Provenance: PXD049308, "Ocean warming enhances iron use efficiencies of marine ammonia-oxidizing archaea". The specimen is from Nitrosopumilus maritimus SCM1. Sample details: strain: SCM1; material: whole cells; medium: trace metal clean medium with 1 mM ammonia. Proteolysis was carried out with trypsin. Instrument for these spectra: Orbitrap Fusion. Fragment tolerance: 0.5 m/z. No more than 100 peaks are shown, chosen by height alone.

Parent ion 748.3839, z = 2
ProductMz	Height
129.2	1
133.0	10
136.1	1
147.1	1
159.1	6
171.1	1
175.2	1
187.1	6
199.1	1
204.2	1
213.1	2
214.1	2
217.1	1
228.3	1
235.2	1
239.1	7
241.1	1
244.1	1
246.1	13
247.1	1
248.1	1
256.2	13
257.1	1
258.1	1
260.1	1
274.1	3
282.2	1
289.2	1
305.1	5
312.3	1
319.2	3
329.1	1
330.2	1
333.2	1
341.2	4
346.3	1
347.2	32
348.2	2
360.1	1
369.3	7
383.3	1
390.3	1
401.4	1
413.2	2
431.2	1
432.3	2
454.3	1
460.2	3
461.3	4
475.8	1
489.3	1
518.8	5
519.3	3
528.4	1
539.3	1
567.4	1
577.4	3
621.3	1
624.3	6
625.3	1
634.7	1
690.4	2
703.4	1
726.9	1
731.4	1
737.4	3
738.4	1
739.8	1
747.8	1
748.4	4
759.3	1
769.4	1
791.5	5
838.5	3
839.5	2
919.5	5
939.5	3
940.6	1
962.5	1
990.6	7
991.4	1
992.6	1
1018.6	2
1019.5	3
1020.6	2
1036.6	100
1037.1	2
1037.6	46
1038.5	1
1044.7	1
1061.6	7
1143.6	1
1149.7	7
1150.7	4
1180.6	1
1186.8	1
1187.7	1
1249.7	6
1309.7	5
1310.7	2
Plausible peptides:
1. SVC[Carbamidomethyl]IPTTIYATNR (very high, 99%)
Theoretical neutral mass: 1494.7501 Da | Intensity explained: 49% | Cleavages seen: 8 of 12 | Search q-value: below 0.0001 | Residues whose order the peaks leave open: S1-V2, A10-R13
Explained peaks:
159.1,a2+
187.1,b2+
319.2,a3+
347.2,b3+
369.3,y6++
460.2,b4+
461.3,y4+
518.8,y9++
624.3,y5+
625.3,y5+ 13C
737.4,y6+
738.4,y6+ 13C
838.5,y7+
839.5,y7+ 13C
939.5,y8+
940.6,y8+ 13C
1019.5,y9-NH3+
1020.6,y9-NH3+ 13C
1036.6,y9+
1149.7,y10+
1150.7,y10+ 13C
1309.7,y11+
1310.7,y11+ 13C